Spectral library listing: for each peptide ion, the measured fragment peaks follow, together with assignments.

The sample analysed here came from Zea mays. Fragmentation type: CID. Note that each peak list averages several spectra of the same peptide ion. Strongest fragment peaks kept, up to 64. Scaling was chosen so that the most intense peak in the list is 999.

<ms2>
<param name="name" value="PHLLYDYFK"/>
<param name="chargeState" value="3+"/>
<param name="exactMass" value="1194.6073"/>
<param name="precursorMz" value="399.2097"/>
<moz>235.114 251.096 283.139 294.175 348.197 392.222 433.284 457.237 461.279 554.252 555.247 572.262 573.329 686.411 735.323</moz>
<intensity>999 249 234 488 854 395 171 329 607 133 151 822 639 361 327</intensity>
<assignment>"b2" "" "" "y2" "b3" "" "a4" "y3" "b4" "y4-H2O" "" "y4" "" "" "y5"</assignment>
</ms2>
Conf.: near certain, 99%